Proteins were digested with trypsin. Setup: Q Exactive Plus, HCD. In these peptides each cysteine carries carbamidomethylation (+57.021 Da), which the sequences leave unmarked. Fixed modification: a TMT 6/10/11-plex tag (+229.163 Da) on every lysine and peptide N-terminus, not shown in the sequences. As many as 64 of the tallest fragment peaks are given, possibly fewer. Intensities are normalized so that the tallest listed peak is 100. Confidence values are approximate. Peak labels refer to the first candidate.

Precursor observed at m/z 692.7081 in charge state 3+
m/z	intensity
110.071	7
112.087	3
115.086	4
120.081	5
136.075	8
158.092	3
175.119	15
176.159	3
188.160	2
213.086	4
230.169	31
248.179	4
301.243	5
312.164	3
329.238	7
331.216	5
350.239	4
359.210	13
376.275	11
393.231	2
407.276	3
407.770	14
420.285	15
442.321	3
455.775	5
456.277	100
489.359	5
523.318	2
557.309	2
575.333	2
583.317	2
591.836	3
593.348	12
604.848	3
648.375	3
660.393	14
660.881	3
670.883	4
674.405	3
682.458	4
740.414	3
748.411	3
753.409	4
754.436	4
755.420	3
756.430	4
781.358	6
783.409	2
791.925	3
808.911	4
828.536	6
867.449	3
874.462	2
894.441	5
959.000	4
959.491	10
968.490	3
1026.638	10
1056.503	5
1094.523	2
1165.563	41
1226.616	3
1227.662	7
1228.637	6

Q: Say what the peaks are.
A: 175.119: y1, 781.358: y6, 894.441: y7, 1094.523: y9, 1165.563: y10, 329.238: b1, 442.321: b2, 350.239: b4++, 456.277: b6++, 591.836: b9++, 648.375: b10++, 740.414: b12++, 158.092: y1-NH3, 583.317: b9-NH3++, 301.243: a1, 213.086: internal PN[Deamidated], 112.087: imm(R-NH3), 136.075: imm(Y), 230.169: whole tag

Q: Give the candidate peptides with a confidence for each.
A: VLTRPN[Deamidated]AAELPSMYQR
Chance of being right: 99%
Other candidates: -

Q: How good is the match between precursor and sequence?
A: The calculated m/z equals 692.7085; accordingly, the error equals -0.6 ppm.

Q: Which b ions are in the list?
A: b1, b2, b4, b6, b9, b10 and b12.